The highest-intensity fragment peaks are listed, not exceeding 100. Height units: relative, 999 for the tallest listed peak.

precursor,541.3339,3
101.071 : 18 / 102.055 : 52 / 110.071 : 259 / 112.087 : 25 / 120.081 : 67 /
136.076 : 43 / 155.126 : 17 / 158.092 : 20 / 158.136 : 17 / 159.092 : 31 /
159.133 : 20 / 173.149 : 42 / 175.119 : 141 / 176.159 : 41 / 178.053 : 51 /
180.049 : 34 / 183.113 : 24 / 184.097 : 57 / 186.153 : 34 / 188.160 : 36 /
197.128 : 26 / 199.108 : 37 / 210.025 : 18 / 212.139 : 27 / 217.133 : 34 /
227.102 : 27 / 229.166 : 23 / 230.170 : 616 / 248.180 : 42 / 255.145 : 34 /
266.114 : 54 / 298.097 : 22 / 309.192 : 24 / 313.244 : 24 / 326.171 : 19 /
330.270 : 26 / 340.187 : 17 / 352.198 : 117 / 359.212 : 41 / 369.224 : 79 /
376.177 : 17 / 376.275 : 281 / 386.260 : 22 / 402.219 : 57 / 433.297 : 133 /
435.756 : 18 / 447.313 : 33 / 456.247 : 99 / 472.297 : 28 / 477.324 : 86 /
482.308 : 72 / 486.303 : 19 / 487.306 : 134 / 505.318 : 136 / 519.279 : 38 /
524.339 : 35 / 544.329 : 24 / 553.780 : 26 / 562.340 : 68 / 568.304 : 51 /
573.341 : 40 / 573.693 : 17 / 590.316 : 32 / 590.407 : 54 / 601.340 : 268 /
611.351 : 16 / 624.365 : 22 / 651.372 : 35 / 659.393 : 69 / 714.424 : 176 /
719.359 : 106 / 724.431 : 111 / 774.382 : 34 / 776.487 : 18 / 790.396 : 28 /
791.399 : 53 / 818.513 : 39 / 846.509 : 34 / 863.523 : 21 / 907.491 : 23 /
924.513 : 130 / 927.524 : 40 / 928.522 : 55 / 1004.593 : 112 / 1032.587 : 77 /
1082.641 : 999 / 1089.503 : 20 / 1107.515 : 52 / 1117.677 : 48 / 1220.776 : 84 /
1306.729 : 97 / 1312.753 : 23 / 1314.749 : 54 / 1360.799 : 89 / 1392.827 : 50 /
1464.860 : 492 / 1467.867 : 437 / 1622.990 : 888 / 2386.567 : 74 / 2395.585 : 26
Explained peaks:
* 159.092 = imm W
* 230.170 = tag ion
* 376.275 = y1
* 402.219 = b2
* 477.324 = y2
* 573.341 = b6++
* 590.407 = y3
* 776.487 = y4
* 818.513 = a4
* 846.509 = b4
* 863.523 = y5
* 1004.593 = a5
* 1032.587 = b5
* 1220.776 = y6
Peptide: (+229.16)-GDK(+229.16)SWITK(+229.16)
How sure: good, 90%
Could also be: none found
Formula: C66[13C]12H127N14[15N]3O19
Theoretical neutral mass: 1620.9808 Da
Error: -0.6 ppm
Cleavages seen: 6 of 7
Protein match: Zinc finger protein 185 (ZNF185, O15231)
Protein's organism: Homo sapiens
Order taken from the database: G1-D2

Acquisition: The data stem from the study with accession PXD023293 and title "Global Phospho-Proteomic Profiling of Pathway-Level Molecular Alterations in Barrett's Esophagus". Material from Homo sapiens was analysed. Experimental condition: material: esophageal biopsy; multiplexed: Barrett's esophagus, paired adjacent normal and non-Barrett's control biopsies. The protease used was trypsin. Source instrument: Q Exactive HF-X. Where isotope peaks gave a fragment's charge, it was converted to its singly charged m/z.